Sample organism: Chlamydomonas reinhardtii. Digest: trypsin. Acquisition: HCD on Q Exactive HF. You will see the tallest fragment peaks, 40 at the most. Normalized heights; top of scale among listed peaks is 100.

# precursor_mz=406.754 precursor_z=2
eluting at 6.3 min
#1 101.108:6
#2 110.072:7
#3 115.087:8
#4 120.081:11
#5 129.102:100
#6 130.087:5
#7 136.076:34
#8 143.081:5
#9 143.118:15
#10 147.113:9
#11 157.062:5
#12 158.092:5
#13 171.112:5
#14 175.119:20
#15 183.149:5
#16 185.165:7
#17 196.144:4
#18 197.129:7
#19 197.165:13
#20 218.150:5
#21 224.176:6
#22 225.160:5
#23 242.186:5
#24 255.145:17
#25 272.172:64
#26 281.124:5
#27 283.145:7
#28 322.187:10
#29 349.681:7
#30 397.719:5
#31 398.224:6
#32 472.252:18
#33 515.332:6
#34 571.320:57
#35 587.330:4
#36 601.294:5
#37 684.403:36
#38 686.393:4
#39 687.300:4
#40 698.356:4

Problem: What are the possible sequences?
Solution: KLVAEPR
Confidence: confident, 99%

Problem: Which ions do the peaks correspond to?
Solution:
  272.172 y2
  571.320 y5
  684.403 y6
  175.119 y1
  472.252 y4
  255.145 y2-17
  143.118 int. VA-28
  101.108 a1
  224.176 b2-18
  242.186 b2
  158.092 y1-17
  225.160 b2-17
  171.112 int. VA

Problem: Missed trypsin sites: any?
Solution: Number missed: 1, directly after K1.

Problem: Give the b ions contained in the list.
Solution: b2.

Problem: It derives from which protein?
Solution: Uncharacterized protein (CHLRE_02g092800v5, A8I9F3), residues 55 to 61.

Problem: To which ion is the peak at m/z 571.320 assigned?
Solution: Ion y5 is the peak at m/z 571.320: the last 5 residues (VAEPR), charge 1+.